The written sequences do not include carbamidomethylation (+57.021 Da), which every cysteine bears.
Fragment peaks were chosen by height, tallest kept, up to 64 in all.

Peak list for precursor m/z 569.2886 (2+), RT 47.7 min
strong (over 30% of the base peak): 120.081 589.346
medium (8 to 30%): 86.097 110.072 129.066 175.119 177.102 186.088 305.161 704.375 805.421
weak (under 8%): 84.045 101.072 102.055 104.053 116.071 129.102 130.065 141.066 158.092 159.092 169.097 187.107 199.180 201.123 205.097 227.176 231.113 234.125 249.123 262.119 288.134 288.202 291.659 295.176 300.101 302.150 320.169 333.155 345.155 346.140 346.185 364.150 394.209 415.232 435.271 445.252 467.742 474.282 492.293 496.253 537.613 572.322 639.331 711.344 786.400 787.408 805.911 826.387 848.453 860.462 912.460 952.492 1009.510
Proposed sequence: AGGFTDPGFLR (prob. 0.99)
PTMs: none; Theoretical neutral mass: 1136.5615 Da; Precursor mass error: +1.0 ppm; Share of listed intensity explained: 77%; Cleavages seen: 9 of 10; Organism: Frankia alni; Measured neutral mass: 1136.563 Da
Explained peaks: 589.346 = y5; 120.081 = F immonium; 86.097 = L/I immonium; 305.161 = a4; 805.421 = y7; 177.102 = int. GF-28; 186.088 = b3; 175.119 = y1; 129.066 = b2; 704.375 = y6; 295.176 = y5^2+; 205.097 = int. GF; 249.123 = int. FT; 231.113 = int. FT-18; 492.293 = y4; 288.202 = y2; 572.322 = y5-17; 101.072 = a2; 496.253 = y9-18^2+; 467.742 = y8-18^2+; 474.282 = y4-18; 1009.510 = y9; 787.408 = y7-18; 262.119 = int. GGF; 435.271 = y3; 158.092 = a3; 952.492 = y8; 302.150 = int. PGF; 364.150 = int. FTD; 333.155 = b4; 394.209 = y7-18^2+; 346.140 = int. FTD-18; 415.232 = int. PGFL

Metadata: The sample analysed here came from Frankia alni ACN14a. Experimental condition: strain: ACN14a. Enzymatic digestion was performed using trypsin. MS used: Q Exactive.